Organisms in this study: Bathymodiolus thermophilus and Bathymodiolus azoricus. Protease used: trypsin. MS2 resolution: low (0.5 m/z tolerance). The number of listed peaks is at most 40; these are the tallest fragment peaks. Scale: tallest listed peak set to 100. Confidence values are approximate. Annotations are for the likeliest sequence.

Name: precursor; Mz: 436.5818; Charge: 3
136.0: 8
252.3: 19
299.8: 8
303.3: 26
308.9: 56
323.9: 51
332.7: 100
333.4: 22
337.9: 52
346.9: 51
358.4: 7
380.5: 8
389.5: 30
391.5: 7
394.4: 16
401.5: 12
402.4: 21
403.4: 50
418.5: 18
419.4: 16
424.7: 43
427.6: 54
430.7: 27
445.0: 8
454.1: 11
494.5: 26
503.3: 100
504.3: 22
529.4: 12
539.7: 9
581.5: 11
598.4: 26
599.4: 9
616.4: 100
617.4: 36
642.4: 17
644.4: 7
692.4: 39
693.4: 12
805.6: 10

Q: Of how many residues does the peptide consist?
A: Residues: 12.

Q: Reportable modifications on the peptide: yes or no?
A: Negative.

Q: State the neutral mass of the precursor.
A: It comes to 1306.724 Da, via (m/z − 1.00728) × 3.

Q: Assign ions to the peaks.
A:
136.0 → imm. Y
252.3 → y5++
299.8 → y6-H2O++
303.3 → y3
308.9 → y6++
337.9 → b6-H2O++
346.9 → b6++
358.4 → y7++
391.5 → b3
394.4 → b7-H2O++
402.4 → y4
403.4 → b7++
430.7 → p-H2O+++
454.1 → b8++
494.5 → b9-H2O++
503.3 → y5
504.3 → y5 isotope
581.5 → b11++
598.4 → y6-H2O
599.4 → y6-H2O isotope
616.4 → y6
617.4 → y6 isotope
692.4 → b6
693.4 → b6 isotope

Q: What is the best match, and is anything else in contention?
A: AYRDSVLTVGVK 99%

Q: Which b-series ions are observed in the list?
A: b3, b6, b7, b8 and b11.

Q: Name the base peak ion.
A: m/z 503.3 represents y5, namely the last 5 residues (TVGVK), charge 1+.